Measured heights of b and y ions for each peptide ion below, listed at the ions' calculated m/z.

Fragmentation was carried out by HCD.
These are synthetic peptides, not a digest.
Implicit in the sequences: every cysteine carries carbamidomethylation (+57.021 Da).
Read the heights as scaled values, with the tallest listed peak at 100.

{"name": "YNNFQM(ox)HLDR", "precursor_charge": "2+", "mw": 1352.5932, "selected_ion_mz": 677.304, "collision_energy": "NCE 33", "mz": [278.114,175.119,540.289,815.383,403.230,1076.494,290.146,687.324,962.451,392.156,538.751,595.772,481.729,539.225,667.283], "intensity": [100,77,75,68,52,49,45,45,39,35,27,22,15,7,6], "ann": ["b2","y1","y4","y6","y3","y8","y2","y5","y7","b3","y8++","y9++","y7++","b4","b5"]}

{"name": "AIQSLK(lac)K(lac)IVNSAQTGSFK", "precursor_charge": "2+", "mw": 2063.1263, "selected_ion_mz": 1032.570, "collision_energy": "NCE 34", "mz": [1038.521,939.453,1151.605,539.282,438.235,1351.722,400.219,313.187,825.410,185.128,713.419,738.378,147.113,667.341,1551.838,294.181,381.213,913.535,513.303], "intensity": [100,97,88,86,52,51,51,48,47,40,34,32,26,24,23,22,19,18,15], "ann": ["y10","y9","y11","y5","y4","y12","b4","b3","y8","b2","b6","y7","y1","y6","y13","y2","y3","b7","b5"]}

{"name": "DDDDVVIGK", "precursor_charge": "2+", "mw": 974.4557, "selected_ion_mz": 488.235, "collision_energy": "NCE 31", "mz": [204.134,317.218,231.061,745.409,416.287,147.113,461.115,515.355,346.088,630.382,560.183,860.436,659.252,258.181,430.722], "intensity": [100,56,53,38,37,28,26,22,21,18,8,5,4,1,1], "ann": ["y2","y3","b2","y7","y4","y1","b4","y5","b3","y6","b5","y8","b6","y5++","y8++"]}

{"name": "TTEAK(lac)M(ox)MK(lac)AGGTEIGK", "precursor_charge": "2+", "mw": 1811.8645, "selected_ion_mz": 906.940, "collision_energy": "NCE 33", "mz": [661.352,732.389,1063.545,204.134,1210.581,932.505,317.218,147.113,604.330,203.103,332.145,1481.734,1410.697,403.182,603.298,446.261], "intensity": [100,79,74,74,56,54,34,29,28,24,21,18,18,18,15,13], "ann": ["y7","y8","y10","y2","y11","y9","y3","y1","y6","b2","b3","y13","y12","b4","b5","y4"]}

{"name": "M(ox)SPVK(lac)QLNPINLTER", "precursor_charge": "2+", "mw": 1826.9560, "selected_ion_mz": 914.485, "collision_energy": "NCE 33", "mz": [842.473,956.516,1197.659,1069.600,1397.775,235.075,632.336,1593.896,431.196,405.209,797.452,175.119,518.293,1496.843,631.312,332.127,872.455,699.391,304.162,745.420,759.371,1680.928,827.429], "intensity": [100,65,63,61,47,20,18,17,15,14,13,12,12,8,8,6,5,5,4,4,3,2,2], "ann": ["y7","y8","y10","y9","y11","b2","y5","y13","b4","y3","y13++","y1","y4","y12","b5","b3","b7","y11++","y2","y6","b6","y14","b14++"]}

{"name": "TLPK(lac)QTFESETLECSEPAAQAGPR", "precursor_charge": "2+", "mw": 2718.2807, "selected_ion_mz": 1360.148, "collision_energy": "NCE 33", "mz": [767.416,983.490,528.289,400.230,896.458,175.119,599.326,329.193,1273.092,272.172,670.363], "intensity": [100,29,26,23,22,20,17,16,8,7,6], "ann": ["y8","y10","y5","y4","y9","y1","y6","y3","b23++","y2","y7"]}

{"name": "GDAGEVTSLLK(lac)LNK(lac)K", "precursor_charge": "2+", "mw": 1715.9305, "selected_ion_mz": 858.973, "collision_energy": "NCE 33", "mz": [1188.720,774.472,461.272,887.556,574.356,1087.672,430.157,347.229,1287.788,147.113,244.093,1000.640,301.114,529.225,630.273,173.056,772.948,830.462], "intensity": [100,56,54,48,48,42,33,33,27,23,21,20,20,15,13,10,9,7], "ann": ["y9","y5","y3","y6","y4","y8","b5","y2","y10","y1","b3","y7","b4","b6","b7","b2","y13++","y14++"]}

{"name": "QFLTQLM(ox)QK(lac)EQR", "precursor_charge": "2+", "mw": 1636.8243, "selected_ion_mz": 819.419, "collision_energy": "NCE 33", "mz": [907.430,1249.620,276.134,1020.514,760.395,389.218,1362.705,303.178,432.220,1148.573,175.119,632.336,490.266], "intensity": [100,100,84,82,69,64,63,63,55,54,53,47,14], "ann": ["y6","y9","b2","y7","y5","b3","y10","y2","y3","y8","y1","y4","b4"]}

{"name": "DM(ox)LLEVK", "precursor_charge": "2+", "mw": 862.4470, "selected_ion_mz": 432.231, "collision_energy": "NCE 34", "mz": [246.181,601.392,147.113,263.070,488.308,376.154,375.224,748.427], "intensity": [100,94,81,80,64,24,23,3], "ann": ["y2","y5","y1","b2","y4","b3","y3","y6"]}

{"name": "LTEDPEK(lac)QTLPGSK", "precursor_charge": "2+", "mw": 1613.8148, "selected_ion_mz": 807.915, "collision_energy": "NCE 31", "mz": [388.219,1156.621,578.814,215.139,147.113,1271.648,602.351,459.209,501.303,930.525,291.166,730.409,234.145,1013.479,885.420,465.766,1059.568,636.328,1501.738,530.288,1227.610,1114.526,344.182,1400.690,700.849,556.261], "intensity": [100,41,34,30,16,12,12,10,10,9,7,7,4,4,4,3,3,3,3,2,2,2,1,1,1,1], "ann": ["y4","y10","y10++","b2","y1","y11","y6","b4","y5","y8","y3","y7","y2","b8","b7","y8++","y9","y11++","y13","y9++","b10","b9","b3","y12","y12++","b5"]}

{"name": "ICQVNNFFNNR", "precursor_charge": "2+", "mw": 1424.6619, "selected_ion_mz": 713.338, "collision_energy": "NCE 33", "mz": [925.427,1024.496,1152.554,274.122,550.273,697.342,811.385,402.181,175.119,403.205,289.162,1312.585,501.249,656.796,876.403], "intensity": [100,81,79,45,41,30,30,25,24,16,9,7,6,5,3], "ann": ["y7","y8","y9","b2","y4","y5","y6","b3","y1","y3","y2","y10","b4","y10++","b7"]}

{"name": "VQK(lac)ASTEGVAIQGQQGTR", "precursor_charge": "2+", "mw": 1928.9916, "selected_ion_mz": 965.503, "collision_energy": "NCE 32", "mz": [958.506,428.250,175.119,774.385,1431.719,646.327,461.247,228.134,1243.639,1114.596,887.469,529.291,1344.687,333.188,1702.872,1502.756,586.320], "intensity": [100,76,62,62,61,44,38,37,29,26,26,15,11,8,7,7,5], "ann": ["y9","b3","y1","y7","y14","y6","y4","b2","y12","y11","y8","y10++","y13","y3","y16","y15","b5"]}